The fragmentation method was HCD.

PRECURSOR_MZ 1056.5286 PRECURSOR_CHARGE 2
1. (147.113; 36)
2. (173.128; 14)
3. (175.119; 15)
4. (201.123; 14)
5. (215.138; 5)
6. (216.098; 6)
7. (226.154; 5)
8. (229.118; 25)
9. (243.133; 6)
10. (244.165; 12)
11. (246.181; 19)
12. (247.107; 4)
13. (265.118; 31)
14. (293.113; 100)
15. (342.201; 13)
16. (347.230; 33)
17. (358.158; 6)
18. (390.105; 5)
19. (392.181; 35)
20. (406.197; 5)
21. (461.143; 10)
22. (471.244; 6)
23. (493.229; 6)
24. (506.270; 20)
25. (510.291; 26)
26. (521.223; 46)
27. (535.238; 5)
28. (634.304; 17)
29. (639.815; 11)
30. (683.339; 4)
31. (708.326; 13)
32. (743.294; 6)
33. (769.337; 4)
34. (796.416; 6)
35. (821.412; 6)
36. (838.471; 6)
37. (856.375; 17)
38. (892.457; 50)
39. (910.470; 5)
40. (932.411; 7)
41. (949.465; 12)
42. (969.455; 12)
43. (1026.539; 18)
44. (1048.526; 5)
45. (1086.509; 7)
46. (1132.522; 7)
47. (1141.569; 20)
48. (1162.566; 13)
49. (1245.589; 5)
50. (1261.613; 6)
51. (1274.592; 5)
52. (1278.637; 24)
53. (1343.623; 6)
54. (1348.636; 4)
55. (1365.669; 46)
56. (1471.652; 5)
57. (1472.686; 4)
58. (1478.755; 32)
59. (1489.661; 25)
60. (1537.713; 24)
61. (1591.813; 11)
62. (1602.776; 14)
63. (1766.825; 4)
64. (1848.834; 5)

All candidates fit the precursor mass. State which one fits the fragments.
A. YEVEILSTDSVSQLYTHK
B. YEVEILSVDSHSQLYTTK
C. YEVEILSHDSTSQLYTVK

C

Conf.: 0.99
Peak assignments: 147.113: y1; 173.128: int LS-CO; 201.123: int LS; 215.138: int EI-CO; 216.098: int SQ; 229.118: int EV; 243.133: int EI; 246.181: y2; 265.118: a2; 293.113: b2; 342.201: int VEI; 347.230: y3; 358.158: int EVE; 392.181: b3; 471.244: int EVEI; 493.229: a4; 510.291: y4; 521.223: b4; 634.304: b5; 639.815: y11++; 683.339: y12++; 796.416: y14++; 838.471: y7; 910.470: y16++; 1026.539: y9; 1086.509: b9; 1141.569: y10; 1261.613: y11-NH3; 1274.592: b11; 1278.637: y11; 1343.623: b12-H2O; 1348.636: y12-NH3; 1365.669: y12; 1471.652: b13-H2O; 1478.755: y13; 1489.661: b13; 1591.813: y14; 1602.776: b14; 1848.834: b16-H2O